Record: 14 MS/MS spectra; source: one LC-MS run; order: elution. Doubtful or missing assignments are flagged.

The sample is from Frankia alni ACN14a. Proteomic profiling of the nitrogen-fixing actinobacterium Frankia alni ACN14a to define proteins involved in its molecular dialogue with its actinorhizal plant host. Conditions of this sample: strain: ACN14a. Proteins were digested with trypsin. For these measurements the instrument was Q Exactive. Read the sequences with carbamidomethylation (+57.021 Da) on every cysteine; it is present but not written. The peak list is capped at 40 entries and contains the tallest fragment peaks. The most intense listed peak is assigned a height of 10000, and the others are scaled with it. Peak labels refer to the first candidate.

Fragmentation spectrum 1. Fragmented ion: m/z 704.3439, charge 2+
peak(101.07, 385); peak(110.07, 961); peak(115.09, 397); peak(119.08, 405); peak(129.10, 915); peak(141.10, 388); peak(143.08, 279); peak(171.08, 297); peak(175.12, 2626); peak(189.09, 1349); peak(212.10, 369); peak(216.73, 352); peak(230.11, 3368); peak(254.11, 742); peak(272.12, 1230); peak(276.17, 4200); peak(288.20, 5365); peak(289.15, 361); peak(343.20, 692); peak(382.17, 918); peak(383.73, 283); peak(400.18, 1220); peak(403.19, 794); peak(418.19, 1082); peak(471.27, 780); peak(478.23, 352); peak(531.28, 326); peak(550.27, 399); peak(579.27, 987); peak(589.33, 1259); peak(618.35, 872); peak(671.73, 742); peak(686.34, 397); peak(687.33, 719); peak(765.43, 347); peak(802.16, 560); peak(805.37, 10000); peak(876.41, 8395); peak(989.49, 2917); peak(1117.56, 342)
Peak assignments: 175.12 y1 +R | 276.17 y2 +T | 478.23 y4 +SD | 579.27 y5 +T | 805.37 y7 +PE | 403.19 y7++ | 876.41 y8 +A | 989.49 y9 +I | 1117.56 y10 +Q | 189.09 b2 +ST | 418.19 b4 +TQ | 531.28 b5 +I | 550.27 y10-H2O++ | 171.08 b2-H2O | 272.12 b3-H2O | 400.18 b4-H2O | 212.10 internal TQ-H2O | 230.11 internal TQ | 343.20 internal TQI | 101.07 Q immonium
Leading candidate: STTQIAPETSDTR with an M+1 precursor (confident)
Intensity explained: 71%; Protein: DUF3039 domain-containing protein (FRAAL0909, Q0RS90)

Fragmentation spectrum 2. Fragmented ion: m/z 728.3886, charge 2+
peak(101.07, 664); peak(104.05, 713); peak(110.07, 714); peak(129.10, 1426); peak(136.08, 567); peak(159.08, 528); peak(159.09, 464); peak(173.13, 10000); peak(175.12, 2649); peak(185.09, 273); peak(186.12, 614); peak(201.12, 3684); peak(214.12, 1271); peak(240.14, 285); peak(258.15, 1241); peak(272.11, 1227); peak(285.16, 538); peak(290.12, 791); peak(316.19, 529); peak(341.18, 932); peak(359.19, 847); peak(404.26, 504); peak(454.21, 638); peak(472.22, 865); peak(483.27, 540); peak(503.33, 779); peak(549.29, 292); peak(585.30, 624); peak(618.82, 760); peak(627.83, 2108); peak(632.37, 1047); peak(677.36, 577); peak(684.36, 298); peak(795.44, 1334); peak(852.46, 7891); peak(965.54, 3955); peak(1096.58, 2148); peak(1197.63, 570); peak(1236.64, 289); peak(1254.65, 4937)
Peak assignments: 175.12 y1 +R | 404.26 y3 +TK | 503.33 y4 +V | 632.37 y5 +E | 795.44 y6 +Y | 852.46 y7 +G | 965.54 y8 +L | 483.27 y8++ | 1096.58 y9 +M | 1197.63 y10 +T | 1254.65 y11 +G | 627.83 y11++ | 677.36 y12++ +V | 201.12 b2 +TV | 258.15 b3 +G | 359.19 b4 +T | 1236.64 y11-H2O | 618.82 y11-H2O++ | 240.14 b3-H2O | 341.18 b4-H2O | 472.22 b5-H2O | 585.30 b6-H2O | 173.13 a2 | 159.08 internal GT | 272.11 internal GTM-H2O | 290.12 internal GTM | 104.05 M immonium | 136.08 Y immonium
Leading candidate: TVGTMLGYEVTKR with an M+1 precursor (confident)
Intensity explained: 87%; Protein: Glutamate synthase, large subunit (gltB, Q0RFY3)

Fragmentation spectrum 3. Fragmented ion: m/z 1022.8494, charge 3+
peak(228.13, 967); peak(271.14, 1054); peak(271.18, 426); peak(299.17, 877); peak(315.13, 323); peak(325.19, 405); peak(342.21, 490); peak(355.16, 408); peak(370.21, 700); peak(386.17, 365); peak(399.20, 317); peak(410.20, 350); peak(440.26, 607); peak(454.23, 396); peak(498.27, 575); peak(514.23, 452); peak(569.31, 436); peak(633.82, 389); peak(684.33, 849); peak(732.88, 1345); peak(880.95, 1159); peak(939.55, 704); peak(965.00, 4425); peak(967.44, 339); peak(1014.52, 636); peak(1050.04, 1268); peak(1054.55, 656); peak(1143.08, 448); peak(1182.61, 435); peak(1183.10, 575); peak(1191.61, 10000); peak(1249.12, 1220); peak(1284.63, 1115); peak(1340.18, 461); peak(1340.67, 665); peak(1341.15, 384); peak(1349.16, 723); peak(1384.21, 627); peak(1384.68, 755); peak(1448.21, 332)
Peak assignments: 440.26 y4 | 939.55 y8 | 1054.55 y9 +D | 633.82 y11++ +PD | 732.88 y13++ +PT | 880.95 y16++ +PAQ | 965.00 y18++ +PA | 1014.52 y19++ +V | 1050.04 y20++ +A | 1143.08 y22++ +GE | 1191.61 y23++ +P | 1249.12 y24++ +D | 1284.63 y25++ +A | 1384.21 y27++ +AQ | 1448.21 y29++ +GA | 228.13 b3 +AVG | 299.17 b4 +A | 370.21 b5 +A | 498.27 b6 +Q | 569.31 b7 +A | 684.33 b8 +D | 967.44 b11 +PGE | 1182.61 y23-H2O++ | 1183.10 y23-NH3++ | 1384.68 b16-H2O | 271.18 a4 | 342.21 a5 | 271.14 internal AAQ | 315.13 internal QAD | 355.16 internal PGEA | 386.17 internal AQAD | 454.23 internal PGEAV
Leading candidate: AVGAAQADPGEAVPAPAQPTPDDEITRPPAR with an M+1 precursor (confident)
Intensity explained: 90%; Protein: Uncharacterized protein (FRAAL0890, Q0RSA8)

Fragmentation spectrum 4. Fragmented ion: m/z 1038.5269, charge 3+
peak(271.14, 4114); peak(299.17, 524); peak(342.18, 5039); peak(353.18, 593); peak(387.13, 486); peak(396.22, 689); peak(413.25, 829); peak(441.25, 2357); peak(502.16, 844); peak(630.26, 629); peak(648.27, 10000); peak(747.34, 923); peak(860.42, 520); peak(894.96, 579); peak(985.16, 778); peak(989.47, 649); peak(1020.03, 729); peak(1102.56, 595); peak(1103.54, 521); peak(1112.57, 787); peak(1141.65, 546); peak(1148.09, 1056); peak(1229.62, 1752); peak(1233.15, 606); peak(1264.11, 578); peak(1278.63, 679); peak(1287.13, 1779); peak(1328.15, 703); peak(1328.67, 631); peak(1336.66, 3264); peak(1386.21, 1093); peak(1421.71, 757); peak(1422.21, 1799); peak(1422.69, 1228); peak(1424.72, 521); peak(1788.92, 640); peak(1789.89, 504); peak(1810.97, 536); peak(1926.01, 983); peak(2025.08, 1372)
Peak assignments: 648.27 y5 | 747.34 y6 +V | 860.42 y7 +L | 989.47 y8 +E | 1102.56 y9 +I | 1424.72 y12 +GHK | 1788.92 y16 | 894.96 y16++ | 1020.03 y18++ +HL | 1112.57 y20++ +NA | 1148.09 y21++ +A | 1229.62 y22++ +Y | 1287.13 y23++ +D | 1336.66 y24++ +V | 1386.21 y25++ +V | 1421.71 y26++ +A | 271.14 b3 +AAQ | 342.18 b4 +A | 441.25 b5 +V | 1233.15 b24++ | 630.26 y5-H2O | 1278.63 y23-NH3++ | 1328.15 y24-NH3++ | 413.25 a5 | 299.17 internal QAV | 387.13 internal PCE | 502.16 internal PCED | 1422.21 y26++ isotope
Leading candidate: AAQAVVDYANAHLGGLHGHKIELVPCEDK with an M+1 precursor (confident)
Intensity explained: 83%; Protein: Branched-chain amino acid ABC transporter, amino acid-binding protein (FRAAL3527, Q0RJZ0)

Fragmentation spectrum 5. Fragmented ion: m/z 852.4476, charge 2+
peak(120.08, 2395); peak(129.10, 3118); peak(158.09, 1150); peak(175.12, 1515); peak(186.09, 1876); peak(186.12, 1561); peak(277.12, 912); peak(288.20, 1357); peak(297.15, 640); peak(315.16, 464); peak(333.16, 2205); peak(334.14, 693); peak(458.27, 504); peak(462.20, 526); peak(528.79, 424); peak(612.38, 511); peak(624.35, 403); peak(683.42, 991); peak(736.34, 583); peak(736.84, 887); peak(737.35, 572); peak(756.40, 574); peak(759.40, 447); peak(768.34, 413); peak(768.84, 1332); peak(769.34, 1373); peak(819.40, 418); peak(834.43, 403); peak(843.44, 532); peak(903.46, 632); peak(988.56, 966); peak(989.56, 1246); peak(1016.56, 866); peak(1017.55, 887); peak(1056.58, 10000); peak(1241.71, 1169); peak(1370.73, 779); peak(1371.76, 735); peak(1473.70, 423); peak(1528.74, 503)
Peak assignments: 175.12 y1 +R | 288.20 y2 +L | 612.38 y6 | 683.42 y7 +A | 1056.58 y10 +PFE | 528.79 y10++ | 1241.71 y12 +GK | 1370.73 y13 +E | 759.40 y14++ +F | 186.09 b2 +NA | 333.16 b3 +F | 462.20 b4 +E | 756.40 b15-NH3++ | 158.09 a2 | 843.44 precursor-NH3++ | 186.12 internal GK | 277.12 internal FE | 297.15 internal AGPA | 315.16 internal EGK | 334.14 internal FEG | 120.08 F immonium
Leading candidate: NAFEGKPFEAGPAVLR with an M+1 precursor (confident)
Intensity explained: 65%; Protein: Probable phosphoglycerate mutase (Phosphoglyceromutase) (PGAM) (FRAAL0998, Q0RS02)

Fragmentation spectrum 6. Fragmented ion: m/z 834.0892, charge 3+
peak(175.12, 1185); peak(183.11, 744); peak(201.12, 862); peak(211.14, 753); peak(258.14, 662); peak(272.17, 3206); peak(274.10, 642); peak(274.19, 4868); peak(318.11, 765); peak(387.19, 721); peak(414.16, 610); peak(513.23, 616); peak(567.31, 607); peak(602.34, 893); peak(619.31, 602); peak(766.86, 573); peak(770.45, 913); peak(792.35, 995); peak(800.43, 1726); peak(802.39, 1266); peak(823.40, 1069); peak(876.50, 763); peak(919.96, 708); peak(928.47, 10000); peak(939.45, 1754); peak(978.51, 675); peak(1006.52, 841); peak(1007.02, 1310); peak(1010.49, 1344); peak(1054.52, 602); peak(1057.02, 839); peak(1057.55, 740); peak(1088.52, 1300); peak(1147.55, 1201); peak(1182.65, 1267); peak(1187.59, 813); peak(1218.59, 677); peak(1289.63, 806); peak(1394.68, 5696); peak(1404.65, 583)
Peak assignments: 175.12 y1 +R | 802.39 y7 | 939.45 y8 +H | 1010.49 y9 +A | 1147.55 y10 +H | 1218.59 y11 +A | 1289.63 y12 +A | 1404.65 y13 +D | 766.86 y14++ +Q | 823.40 y15++ +I | 928.47 y17++ +PL | 1006.52 y19++ +GV | 1057.02 y20++ +T | 201.12 b2 +LS | 387.19 b4 +AD | 919.96 y17-NH3++ | 183.11 b2-H2O | 211.14 internal PL | 258.14 internal TGV | 274.10 internal SAD | 567.31 internal PLIQD | 1007.02 y19++ isotope
Leading candidate: LSADTGVPLIQDAAHAHGAQWQGR with an M+1 precursor (confident)
Intensity explained: 52%; Protein: 3-amino-5-hydroxybenzoic acid synthase (gdnA, Q0RS85)

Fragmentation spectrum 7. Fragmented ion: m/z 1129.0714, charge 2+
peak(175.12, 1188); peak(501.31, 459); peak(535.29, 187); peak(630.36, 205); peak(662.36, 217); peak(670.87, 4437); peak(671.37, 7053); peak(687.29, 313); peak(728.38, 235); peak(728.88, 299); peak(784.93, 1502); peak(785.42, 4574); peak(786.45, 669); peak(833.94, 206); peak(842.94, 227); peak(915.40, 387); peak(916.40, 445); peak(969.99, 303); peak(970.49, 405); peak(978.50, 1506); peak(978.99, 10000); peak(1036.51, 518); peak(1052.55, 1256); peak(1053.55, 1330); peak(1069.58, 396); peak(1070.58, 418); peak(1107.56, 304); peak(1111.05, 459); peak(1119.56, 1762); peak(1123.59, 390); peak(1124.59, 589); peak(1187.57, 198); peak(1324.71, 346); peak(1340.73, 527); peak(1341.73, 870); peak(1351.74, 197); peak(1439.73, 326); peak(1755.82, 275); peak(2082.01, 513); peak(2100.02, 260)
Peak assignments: 175.12 y1 +R | 501.31 y5 | 630.36 y6 +E | 786.45 y7 +R | 1069.58 y10 +PGE | 1340.73 y13 +SLA | 670.87 y13++ | 728.38 y14++ +D | 784.93 y15++ +I | 978.50 y19++ | 687.29 b7 | 915.40 b9 +ID | 1052.55 y10-NH3 | 1123.59 y11-NH3 | 662.36 y13-NH3++ | 1119.56 precursor-NH3++ | 671.37 y13++ isotope | 728.88 y14++ isotope | 785.42 y15++ isotope | 916.40 b9 isotope | 978.99 y19++ isotope | 1053.55 y10-NH3 isotope | 1070.58 y10 isotope | 1124.59 y11-NH3 isotope | 1341.73 y13 isotope
Leading candidate: ALDGSQDIDSLAPGERELAAAR with an M+2 precursor (probable)
Intensity explained: 90%; Protein: Halogenase (FRAAL4634, Q0RGW0)

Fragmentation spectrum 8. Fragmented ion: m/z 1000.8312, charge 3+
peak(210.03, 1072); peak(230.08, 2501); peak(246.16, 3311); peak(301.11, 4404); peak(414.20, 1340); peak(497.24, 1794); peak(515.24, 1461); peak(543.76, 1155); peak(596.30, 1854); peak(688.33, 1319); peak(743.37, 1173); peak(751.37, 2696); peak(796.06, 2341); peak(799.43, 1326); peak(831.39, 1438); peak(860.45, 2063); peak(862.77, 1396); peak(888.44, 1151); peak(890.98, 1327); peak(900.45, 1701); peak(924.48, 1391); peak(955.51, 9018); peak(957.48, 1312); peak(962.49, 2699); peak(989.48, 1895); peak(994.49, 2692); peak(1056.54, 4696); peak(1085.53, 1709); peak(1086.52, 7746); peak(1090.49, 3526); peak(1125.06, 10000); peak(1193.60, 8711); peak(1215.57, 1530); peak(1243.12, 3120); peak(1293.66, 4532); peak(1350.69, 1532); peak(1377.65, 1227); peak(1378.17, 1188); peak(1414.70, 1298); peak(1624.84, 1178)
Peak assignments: 246.16 y2 +AR | 860.45 y8 | 989.48 y9 +E | 1414.70 y14 | 1624.84 y16 +PL | 890.98 y17++ +R | 955.51 y18++ +E | 1056.54 y20++ +SD | 1125.06 y21++ +H | 1193.60 y22++ +H | 1243.12 y23++ +V | 1293.66 y24++ +T | 230.08 b2 +DN | 301.11 b3 +A | 414.20 b4 +L | 515.24 b5 +T | 751.37 b7 +VH | 888.44 b8 +H | 1090.49 b10 +SD | 688.33 b12++ +ER | 1377.65 b26++ | 497.24 b5-H2O | 596.30 b6-H2O | 994.49 precursor-H2O+++
Leading candidate: DNALTVHHSDERPLPGSLAETAAEIEAR with an M+1 precursor (confident)
Intensity explained: 72%; Protein: Short chain dehydrogenase/reductase (FRAAL3042, Q0RLB9)

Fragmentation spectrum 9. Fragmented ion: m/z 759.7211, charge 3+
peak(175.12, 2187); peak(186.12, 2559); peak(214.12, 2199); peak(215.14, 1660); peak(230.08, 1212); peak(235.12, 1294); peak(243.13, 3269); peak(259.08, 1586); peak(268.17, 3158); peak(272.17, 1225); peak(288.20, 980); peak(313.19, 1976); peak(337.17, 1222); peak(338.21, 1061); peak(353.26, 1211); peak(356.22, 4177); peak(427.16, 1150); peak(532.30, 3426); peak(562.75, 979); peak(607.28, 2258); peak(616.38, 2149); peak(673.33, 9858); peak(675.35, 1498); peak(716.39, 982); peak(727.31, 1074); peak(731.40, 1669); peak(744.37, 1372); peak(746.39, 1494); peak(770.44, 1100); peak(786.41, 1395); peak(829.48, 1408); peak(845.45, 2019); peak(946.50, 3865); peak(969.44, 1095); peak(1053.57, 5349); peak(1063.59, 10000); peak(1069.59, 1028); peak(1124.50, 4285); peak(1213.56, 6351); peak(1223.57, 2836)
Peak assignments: 175.12 y1 +R | 673.33 y7 | 337.17 y7++ | 786.41 y8 +I | 1053.57 y11 +PGL | 1124.50 b11 | 562.75 b11++ | 1223.57 b12 +V | 268.17 internal PGL
Leading candidate: AGDHPPYTVADVPGLIPGASEGR with an M+1 precursor (possible)

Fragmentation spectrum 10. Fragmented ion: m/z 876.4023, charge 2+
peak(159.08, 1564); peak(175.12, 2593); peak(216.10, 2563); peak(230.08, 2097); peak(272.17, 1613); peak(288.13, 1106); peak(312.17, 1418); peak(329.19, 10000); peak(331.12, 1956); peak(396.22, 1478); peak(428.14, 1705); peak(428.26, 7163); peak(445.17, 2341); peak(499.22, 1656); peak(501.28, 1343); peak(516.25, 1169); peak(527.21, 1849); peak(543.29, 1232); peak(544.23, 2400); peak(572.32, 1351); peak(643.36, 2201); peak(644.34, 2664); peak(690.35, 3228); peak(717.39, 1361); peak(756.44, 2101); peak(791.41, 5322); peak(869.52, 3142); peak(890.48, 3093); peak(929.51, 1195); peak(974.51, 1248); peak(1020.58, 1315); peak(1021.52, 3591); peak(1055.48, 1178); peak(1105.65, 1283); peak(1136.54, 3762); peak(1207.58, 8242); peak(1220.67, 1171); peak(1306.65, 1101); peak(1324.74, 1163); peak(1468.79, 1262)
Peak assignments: 175.12 y1 +R | 329.19 y3 +PG | 428.26 y4 +V | 543.29 y5 +D | 644.34 y6 +T | 791.41 y7 +F | 890.48 y8 +V | 1021.52 y9 +M | 1136.54 y10 +D | 1207.58 y11 +A | 1306.65 y12 +V | 216.10 b2 +TN | 331.12 b3 +D | 445.17 b4 +N | 544.23 b5 +V | 312.17 y3-NH3 | 428.14 b4-NH3 | 527.21 b5-NH3 | 516.25 a5 | 230.08 internal ND
Leading candidate: TNDNVADMVFTDVPGR with an M+1 precursor (probable)
Intensity explained: 67%; Protein: CRP-like cAMP-activated global transcriptional regulator (FRAAL6556, Q0RBK5)

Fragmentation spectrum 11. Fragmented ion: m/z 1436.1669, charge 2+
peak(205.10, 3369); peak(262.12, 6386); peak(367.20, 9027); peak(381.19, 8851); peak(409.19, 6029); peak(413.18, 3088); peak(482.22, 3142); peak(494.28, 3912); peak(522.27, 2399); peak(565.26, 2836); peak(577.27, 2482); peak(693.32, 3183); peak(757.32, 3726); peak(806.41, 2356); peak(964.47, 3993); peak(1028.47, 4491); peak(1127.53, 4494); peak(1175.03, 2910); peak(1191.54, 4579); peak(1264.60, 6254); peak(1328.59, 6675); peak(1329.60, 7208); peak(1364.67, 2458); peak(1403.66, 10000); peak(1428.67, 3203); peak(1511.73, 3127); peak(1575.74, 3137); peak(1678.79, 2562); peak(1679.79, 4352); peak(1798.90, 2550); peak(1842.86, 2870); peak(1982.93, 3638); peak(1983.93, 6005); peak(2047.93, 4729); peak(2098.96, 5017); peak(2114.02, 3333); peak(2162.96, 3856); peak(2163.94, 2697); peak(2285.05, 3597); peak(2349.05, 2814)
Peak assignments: 367.20 y3 +GYK | 482.22 y4 +D | 757.32 y6 +QM[Oxidation] | 1028.47 y9 +SAI | 1191.54 y10 +Y | 1328.59 y11 +H | 205.10 b2 +GF | 262.12 b3 +G | 409.19 b4 +F | 522.27 b5 +I | 1678.79 b17 | 565.26 y5-CH4SO | 693.32 y6-CH4SO | 806.41 y7-CH4SO | 964.47 y9-CH4SO | 1127.53 y10-CH4SO | 1264.60 y11-CH4SO | 1982.93 y19-CH4SO | 381.19 a4 | 494.28 a5 | 1329.60 y11 isotope | 1679.79 b17 isotope | 1983.93 y19-CH4SO isotope
Leading candidate: GFGFISVDGGGSDVFVHYSAIQM[Oxidation]DGYK with an M+2 precursor (probable)
Intensity explained: 64%; Protein: Cold-shock protein nucleic acid-binding domain (cspD, Q0RT26)

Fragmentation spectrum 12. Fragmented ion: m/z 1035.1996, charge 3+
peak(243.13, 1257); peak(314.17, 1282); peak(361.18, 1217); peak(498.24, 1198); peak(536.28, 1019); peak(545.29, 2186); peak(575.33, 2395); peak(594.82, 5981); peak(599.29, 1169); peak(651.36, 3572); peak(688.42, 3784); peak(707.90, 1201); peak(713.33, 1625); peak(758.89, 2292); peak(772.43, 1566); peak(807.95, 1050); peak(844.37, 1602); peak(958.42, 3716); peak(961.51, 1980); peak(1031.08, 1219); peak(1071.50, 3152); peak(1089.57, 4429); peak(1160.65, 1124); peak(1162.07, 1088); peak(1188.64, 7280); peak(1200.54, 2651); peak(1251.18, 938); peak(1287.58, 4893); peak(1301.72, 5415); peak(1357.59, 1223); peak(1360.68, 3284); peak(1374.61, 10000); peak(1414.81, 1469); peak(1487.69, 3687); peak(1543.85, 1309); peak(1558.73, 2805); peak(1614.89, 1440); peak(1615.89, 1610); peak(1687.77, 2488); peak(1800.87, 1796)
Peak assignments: 361.18 y3 +ADR | 498.24 y4 +H | 599.29 y5 +T | 713.33 y6 +N | 844.37 y7 +M | 958.42 y8 +N | 1071.50 y9 +L | 1200.54 y10 +E | 1287.58 y11 +S | 1374.61 y12 +S | 1487.69 y13 +I | 1558.73 y14 +A | 1687.77 y15 +E | 575.33 b5 | 688.42 b6 +I | 961.51 b9 +GTD | 1089.57 b10 +Q | 545.29 b10++ | 1188.64 b11 +V | 594.82 b11++ | 1301.72 b12 +I | 651.36 b12++ | 1414.81 b13 +I | 707.90 b13++ | 1543.85 b14 +E | 772.43 b14++ | 1614.89 b15 +A | 807.95 b15++ | 1357.59 y12-NH3 | 536.28 b10-H2O++ | 1160.65 a11 | 243.13 internal IE | 314.17 internal IEA | 1615.89 b15 isotope
Leading candidate: RATFVIGTDQVIIEAISSELNMNTHADR with an M+2 precursor (confident)
Intensity explained: 90%; Protein: thioredoxin-dependent peroxiredoxin (bcp, Q0RHE5)

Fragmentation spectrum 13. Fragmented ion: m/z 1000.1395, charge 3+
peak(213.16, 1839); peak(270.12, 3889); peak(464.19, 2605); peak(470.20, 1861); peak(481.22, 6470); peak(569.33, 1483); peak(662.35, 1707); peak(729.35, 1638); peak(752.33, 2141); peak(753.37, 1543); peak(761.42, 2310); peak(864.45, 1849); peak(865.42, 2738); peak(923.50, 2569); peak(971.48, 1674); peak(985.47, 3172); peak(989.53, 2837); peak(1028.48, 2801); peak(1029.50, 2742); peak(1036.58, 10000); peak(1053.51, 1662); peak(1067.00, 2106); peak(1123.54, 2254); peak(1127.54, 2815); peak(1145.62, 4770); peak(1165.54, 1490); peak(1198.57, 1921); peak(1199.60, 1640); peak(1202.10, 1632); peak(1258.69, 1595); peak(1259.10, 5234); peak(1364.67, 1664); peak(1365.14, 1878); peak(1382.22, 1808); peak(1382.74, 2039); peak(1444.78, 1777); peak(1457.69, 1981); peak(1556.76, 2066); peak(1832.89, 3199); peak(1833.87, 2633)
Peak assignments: 270.12 y3 +HGG | 481.22 y5 +PN | 752.33 y8 +GVD | 865.42 y9 +L | 1028.48 y10 +Y | 1165.54 y11 +H | 213.16 b2 +IV | 1029.50 b9 | 1199.60 b11 +VA | 1457.69 b13 +EE | 729.35 b13++ | 1556.76 b14 +V | 1832.89 b16 +FE | 985.47 b17++ +H | 1067.00 b18++ +Y | 1123.54 b19++ +L | 1259.10 b22++ +GVD | 464.19 y5-NH3
Leading candidate: IVFDGRPEDVAEEVFEHYLGVDPNHGG with an M+1 precursor (probable)
Intensity explained: 48%; Protein: High-affinity branched-chain amino acid transport protein (ABC superfamily, atp_bind) (livF, Q0RKF4)

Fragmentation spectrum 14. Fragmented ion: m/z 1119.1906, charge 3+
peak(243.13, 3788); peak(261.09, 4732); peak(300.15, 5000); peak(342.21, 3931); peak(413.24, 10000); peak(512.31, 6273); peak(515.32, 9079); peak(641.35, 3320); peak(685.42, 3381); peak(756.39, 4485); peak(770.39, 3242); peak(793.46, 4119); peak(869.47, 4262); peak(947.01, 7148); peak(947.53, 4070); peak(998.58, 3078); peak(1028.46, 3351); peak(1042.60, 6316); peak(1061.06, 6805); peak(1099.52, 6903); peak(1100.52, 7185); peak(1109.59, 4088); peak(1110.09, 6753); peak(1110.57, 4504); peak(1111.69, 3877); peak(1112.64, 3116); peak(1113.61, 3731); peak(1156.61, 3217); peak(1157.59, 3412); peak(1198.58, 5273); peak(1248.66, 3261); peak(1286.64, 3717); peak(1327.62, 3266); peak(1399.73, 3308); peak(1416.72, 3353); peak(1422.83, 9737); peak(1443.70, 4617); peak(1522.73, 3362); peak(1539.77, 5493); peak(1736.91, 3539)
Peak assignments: 342.21 b3 +LVE | 413.24 b4 +A | 512.31 b5 +V | 641.35 b6 +E | 756.39 b7 +D | 869.47 b8 +L | 1099.52 b10 +DD | 1198.58 b11 +V | 1539.77 b14 +QNV | 1522.73 b14-NH3 | 300.15 internal VEA | 1100.52 b10 isotope
Leading candidate: LVEAVEDLDDVQNVWFNGDISDDVMELVSS with an M+3 precursor (likely); or LVEAVEDLDDVQNVWFN[Deamidated]GDISDDVMELVSS with an M+2 precursor (unlikely)
A deamidated peptide is hard to tell from a heavier isotope of the unmodified one.
Protein: Probable transcriptional regulatory protein FRAAL2138 (FRAAL2138, Q0RNU9)